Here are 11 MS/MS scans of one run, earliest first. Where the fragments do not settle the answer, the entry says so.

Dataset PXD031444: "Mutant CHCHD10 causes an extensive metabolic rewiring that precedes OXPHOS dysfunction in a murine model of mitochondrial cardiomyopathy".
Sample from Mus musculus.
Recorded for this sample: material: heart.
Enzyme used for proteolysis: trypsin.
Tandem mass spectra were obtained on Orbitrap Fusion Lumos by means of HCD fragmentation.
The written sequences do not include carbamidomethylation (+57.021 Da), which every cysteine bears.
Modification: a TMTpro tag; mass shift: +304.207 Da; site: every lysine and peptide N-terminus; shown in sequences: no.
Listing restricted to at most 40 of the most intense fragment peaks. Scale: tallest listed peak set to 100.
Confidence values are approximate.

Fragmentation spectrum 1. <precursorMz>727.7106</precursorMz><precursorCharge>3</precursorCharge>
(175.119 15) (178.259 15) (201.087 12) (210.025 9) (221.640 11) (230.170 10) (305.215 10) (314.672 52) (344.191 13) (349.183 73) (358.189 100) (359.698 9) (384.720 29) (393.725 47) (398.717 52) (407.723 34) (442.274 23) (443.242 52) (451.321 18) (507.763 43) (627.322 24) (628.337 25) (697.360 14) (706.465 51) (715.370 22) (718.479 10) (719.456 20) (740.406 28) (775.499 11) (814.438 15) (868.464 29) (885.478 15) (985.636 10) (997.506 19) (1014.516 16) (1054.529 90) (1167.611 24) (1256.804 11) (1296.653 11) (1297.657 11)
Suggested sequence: HADSVAELGEQID(-h2o)NLQR [85%]
Mods: dehydration on D13
Elemental formula: C86[13C]7H150N26[15N]2O32
Intensity explained: 76%
Annotation:
| m/z | ion |
|---|---|
| 175.119 | y(1)+ |
| 627.322 | y(5)+ |
| 740.406 | y(6)+ |
| 868.464 | y(7)+ |
| 997.506 | y(8)+ |
| 1054.529 | y(9)+ |
| 1167.611 | y(10)+ |
| 1296.653 | y(11)+ |
| 442.274 | b(1)+ |
| 221.640 | b(1)++ |
| 628.337 | b(3)+ |
| 314.672 | b(3)++ |
| 715.370 | b(4)+ |
| 358.189 | b(4)++ |
| 814.438 | b(5)+ |
| 407.723 | b(5)++ |
| 885.478 | b(6)+ |
| 443.242 | b(6)++ |
| 1014.516 | b(7)+ |
| 507.763 | b(7)++ |
| 697.360 | b(4)-H2O+ |
| 349.183 | b(4)-H2O++ |
| 398.717 | b(5)-H2O++ |
| 201.087 | int. AE |
| 305.215 | tag ion |
| 1297.657 | y(11)+ M+1 |

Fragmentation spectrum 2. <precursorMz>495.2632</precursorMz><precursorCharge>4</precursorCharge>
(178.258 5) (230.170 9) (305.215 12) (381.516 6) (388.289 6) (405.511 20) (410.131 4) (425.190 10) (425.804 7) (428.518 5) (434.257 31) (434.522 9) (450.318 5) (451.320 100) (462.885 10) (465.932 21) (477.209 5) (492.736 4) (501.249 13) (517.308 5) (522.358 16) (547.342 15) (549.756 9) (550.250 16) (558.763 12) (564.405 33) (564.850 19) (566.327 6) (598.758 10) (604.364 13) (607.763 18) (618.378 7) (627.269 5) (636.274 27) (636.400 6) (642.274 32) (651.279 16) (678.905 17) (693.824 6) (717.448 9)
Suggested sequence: ELAEAQDDSILK + a calcium ion in place of two protons (+37.947 Da) (site open) [40%]
Annotation:
| m/z | ion |
|---|---|
| 451.320 | y(1)+ |
| 564.405 | y(2)+ |
| 434.257 | b(1)+ |
| 547.342 | b(2)+ |
| 618.378 | b(3)+ |
| 305.215 | tag ion |

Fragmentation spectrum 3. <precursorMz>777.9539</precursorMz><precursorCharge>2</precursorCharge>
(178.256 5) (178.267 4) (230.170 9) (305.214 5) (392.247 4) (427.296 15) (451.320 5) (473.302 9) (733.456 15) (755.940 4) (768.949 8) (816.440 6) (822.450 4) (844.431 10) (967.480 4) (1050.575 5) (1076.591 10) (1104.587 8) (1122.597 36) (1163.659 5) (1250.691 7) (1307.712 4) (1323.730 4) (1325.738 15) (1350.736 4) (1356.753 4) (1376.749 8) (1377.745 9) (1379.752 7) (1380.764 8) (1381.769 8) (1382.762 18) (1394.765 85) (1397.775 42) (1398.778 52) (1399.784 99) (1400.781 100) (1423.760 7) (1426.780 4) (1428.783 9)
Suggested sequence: SLSTELFK with a sodium ion in place of a proton (+21.982 Da) (unlocalised) [20%] / SLSTEIFK plus a sodium ion in place of a proton (+21.982 Da), site not determined [20%]
Mass alone cannot separate the I and L versions.
Annotation for the first candidate:
| m/z | ion |
|---|---|
| 451.320 | y(1)+ |
| 1050.575 | y(6)+ |
| 1163.659 | y(7)+ |
| 392.247 | b(1)+ |
| 844.431 | b(5)+ |
| 1104.587 | b(7)+ |
| 816.440 | a(5)+ |
| 1076.591 | a(7)+ |
| 768.949 | precursor-H2O++ |
| 305.214 | tag ion |

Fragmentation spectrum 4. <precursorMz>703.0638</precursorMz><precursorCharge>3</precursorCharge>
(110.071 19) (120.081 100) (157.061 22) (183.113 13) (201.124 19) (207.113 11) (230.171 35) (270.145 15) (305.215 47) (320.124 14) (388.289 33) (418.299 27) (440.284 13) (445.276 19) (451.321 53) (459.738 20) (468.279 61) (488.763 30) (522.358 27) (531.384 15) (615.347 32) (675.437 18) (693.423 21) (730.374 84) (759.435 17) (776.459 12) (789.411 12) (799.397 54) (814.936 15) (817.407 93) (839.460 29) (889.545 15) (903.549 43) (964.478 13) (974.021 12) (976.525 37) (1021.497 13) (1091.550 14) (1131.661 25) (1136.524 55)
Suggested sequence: LLGSLDIDHN(-nh3)QYK [50%] / LLGSLDIDHNQ(-nh3)YK [25%]
Too few site-determining ions to place the modification firmly.
Annotation for the first candidate:
| m/z | ion |
|---|---|
| 451.321 | y(1)+ |
| 839.460 | y(4)+ |
| 976.525 | y(5)+ |
| 488.763 | y(5)++ |
| 1091.550 | y(6)+ |
| 418.299 | b(1)+ |
| 531.384 | b(2)+ |
| 675.437 | b(4)+ |
| 903.549 | b(6)+ |
| 1131.661 | b(8)+ |
| 110.071 | imm H |
| 305.215 | tag ion |

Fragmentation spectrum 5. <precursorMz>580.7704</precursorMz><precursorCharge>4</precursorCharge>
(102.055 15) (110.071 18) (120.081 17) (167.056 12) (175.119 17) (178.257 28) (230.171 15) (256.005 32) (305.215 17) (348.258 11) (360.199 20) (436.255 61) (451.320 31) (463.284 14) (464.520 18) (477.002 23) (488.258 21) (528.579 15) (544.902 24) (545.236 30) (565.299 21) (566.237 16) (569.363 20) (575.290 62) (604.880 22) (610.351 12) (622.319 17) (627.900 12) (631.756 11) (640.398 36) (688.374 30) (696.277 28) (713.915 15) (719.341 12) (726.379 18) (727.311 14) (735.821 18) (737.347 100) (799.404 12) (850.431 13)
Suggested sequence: MEGDLNEMEIQLSQANR plus a calcium ion in place of two protons (+37.947 Da), site not determined [90%]
Annotation:
| m/z | ion |
|---|---|
| 175.119 | y(1)+ |
| 360.199 | y(3)+ |
| 488.258 | y(4)+ |
| 575.290 | y(5)+ |
| 688.374 | y(6)+ |
| 735.821 | y(12)++ |
| 436.255 | b(1)+ |
| 565.299 | b(2)+ |
| 622.319 | b(3)+ |
| 737.347 | b(4)+ |
| 850.431 | b(5)+ |
| 799.404 | y(7)-NH3+ |
| 727.311 | y(12)-NH3++ |
| 719.341 | b(4)-H2O+ |
| 102.055 | imm E |
| 305.215 | tag ion |

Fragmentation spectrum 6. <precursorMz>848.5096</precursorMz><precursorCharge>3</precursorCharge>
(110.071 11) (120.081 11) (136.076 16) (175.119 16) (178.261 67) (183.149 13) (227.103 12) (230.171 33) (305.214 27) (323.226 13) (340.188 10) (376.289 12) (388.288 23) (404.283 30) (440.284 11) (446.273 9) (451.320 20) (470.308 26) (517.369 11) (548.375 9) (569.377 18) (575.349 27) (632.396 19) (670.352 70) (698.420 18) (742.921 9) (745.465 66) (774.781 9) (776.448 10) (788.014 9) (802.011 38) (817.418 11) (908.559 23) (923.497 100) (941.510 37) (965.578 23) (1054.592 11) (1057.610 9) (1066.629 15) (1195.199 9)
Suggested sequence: VLDSGAPIKIPVGP(ox)ETLGR [40%] / VLDSGAPIKIP(ox)VGPETLGR [35%]
Too few site-determining ions to place the modification firmly.
Annotation for the first candidate:
| m/z | ion |
|---|---|
| 175.119 | y(1)+ |
| 446.273 | y(4)+ |
| 941.510 | y(9)+ |
| 1054.592 | y(10)+ |
| 404.283 | b(1)+ |
| 517.369 | b(2)+ |
| 632.396 | b(3)+ |
| 776.448 | b(5)+ |
| 745.465 | b(9)++ |
| 802.011 | b(10)++ |
| 670.352 | y(6)-H2O+ |
| 923.497 | y(9)-H2O+ |
| 376.289 | a(1)+ |
| 305.214 | tag ion |

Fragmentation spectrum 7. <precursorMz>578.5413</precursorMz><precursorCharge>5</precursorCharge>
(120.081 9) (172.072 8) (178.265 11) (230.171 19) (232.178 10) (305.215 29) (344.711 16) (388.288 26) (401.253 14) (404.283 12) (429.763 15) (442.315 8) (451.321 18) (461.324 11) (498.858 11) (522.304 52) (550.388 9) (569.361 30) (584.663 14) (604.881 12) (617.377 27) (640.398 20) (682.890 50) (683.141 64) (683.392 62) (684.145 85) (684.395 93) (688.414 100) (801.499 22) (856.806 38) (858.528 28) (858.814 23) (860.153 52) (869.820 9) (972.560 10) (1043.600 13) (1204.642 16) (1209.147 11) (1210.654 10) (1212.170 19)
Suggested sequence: KAITDAAMMAEELKK, carrying a sodium ion in place of a proton (+21.982 Da) at an undetermined site [40%]
Annotation:
| m/z | ion |
|---|---|
| 451.321 | y(1)+ |
| 442.315 | y(2)++ |
| 498.858 | y(3)++ |
| 584.663 | y(10)+++ |
| 461.324 | b(3)++ |
| 569.361 | b(5)++ |
| 604.881 | b(6)++ |
| 640.398 | b(7)++ |
| 305.215 | tag ion |

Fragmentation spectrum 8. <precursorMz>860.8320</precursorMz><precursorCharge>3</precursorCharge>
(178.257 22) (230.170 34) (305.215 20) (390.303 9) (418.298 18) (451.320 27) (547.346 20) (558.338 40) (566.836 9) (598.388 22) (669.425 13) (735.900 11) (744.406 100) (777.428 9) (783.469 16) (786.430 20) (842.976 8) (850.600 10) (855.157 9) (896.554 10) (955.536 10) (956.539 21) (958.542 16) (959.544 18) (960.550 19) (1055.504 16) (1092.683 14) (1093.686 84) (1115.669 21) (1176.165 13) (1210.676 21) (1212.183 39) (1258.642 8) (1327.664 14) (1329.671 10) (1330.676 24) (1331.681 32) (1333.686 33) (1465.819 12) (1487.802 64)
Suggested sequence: LKGADPEETILNAFK plus a sodium ion in place of a proton (+21.982 Da), site not determined [90%]
Annotation:
| m/z | ion |
|---|---|
| 451.320 | y(1)+ |
| 598.388 | y(2)+ |
| 669.425 | y(3)+ |
| 783.469 | y(4)+ |
| 896.554 | y(5)+ |
| 1487.802 | y(10)+ |
| 744.406 | y(10)++ |
| 418.298 | b(1)+ |
| 850.600 | b(2)+ |
| 1093.686 | b(5)+ |
| 547.346 | b(5)++ |
| 735.900 | b(8)++ |
| 786.430 | b(9)++ |
| 842.976 | b(10)++ |
| 956.539 | b(12)++ |
| 1092.683 | y(7)-H2O+ |
| 777.428 | b(9)-H2O++ |
| 390.303 | a(1)+ |
| 855.157 | precursor-NH3+++ |
| 305.215 | tag ion |

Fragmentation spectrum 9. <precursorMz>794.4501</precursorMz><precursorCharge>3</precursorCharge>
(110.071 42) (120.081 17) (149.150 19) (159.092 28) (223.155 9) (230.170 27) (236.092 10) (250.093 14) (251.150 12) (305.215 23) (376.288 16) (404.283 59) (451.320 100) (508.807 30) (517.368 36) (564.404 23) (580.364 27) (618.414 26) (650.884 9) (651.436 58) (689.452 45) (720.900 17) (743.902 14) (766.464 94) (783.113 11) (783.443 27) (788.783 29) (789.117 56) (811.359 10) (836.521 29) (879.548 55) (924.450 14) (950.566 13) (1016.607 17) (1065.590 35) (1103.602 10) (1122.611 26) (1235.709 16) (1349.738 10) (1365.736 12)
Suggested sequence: none found

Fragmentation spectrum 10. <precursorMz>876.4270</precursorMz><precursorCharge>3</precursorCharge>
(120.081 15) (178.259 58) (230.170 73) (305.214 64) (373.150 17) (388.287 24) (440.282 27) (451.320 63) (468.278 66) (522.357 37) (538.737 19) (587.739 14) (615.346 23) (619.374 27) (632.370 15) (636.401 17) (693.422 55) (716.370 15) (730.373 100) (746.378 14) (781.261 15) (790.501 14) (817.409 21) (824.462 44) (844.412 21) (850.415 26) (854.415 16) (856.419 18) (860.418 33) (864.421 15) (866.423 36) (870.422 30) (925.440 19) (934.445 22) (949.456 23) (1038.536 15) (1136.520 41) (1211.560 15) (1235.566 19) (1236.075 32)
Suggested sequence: unidentified

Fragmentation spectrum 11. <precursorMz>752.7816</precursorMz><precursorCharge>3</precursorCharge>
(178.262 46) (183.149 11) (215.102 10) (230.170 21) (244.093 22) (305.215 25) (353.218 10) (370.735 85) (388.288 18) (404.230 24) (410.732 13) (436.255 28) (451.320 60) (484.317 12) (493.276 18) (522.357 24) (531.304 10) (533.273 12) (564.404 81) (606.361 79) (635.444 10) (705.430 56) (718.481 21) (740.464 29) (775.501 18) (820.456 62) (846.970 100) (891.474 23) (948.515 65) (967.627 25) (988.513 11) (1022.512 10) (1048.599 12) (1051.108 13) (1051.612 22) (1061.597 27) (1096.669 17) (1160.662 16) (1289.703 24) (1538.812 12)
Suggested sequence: none found